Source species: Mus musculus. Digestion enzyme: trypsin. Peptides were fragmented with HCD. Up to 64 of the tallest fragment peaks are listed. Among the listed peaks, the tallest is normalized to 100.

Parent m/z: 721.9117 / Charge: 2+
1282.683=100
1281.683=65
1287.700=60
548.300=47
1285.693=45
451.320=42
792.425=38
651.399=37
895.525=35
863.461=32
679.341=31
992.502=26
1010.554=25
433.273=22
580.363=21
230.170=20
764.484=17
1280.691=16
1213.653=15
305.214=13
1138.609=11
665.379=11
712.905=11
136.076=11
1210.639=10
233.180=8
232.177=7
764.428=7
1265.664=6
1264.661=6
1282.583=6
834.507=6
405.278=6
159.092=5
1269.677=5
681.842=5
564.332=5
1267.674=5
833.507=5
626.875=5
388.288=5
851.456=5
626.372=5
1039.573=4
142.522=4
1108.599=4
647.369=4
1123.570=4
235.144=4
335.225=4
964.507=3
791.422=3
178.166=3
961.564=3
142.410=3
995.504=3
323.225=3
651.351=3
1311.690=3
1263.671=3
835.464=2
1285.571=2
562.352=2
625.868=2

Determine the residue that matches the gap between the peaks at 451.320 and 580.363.
The distance between the peaks is 129.043, which fits the residue mass of glutamate (E), 129.043.

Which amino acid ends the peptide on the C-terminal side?
Lysine, K.

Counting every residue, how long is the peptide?
Residues: 7.

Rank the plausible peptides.
(tmtpro)-QDMLAEK(tmtpro) [99%]

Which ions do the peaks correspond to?
305.214 cleaved tag; 405.278 a(1); 433.273 b(1); 451.320 y(1); 548.300 b(2); 562.352 y(2)-H2O; 580.363 y(2); 651.351 a(3); 651.399 y(3); 679.341 b(3); 712.905 prec-H2O++; 764.428 a(4); 764.484 y(4); 792.425 b(4); 835.464 a(5); 863.461 b(5); 895.525 y(5); 964.507 a(6); 992.502 b(6); 1010.554 y(6)

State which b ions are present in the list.
b1, b2, b3, b4, b5 and b6.

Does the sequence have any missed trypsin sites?
No missed cleavages.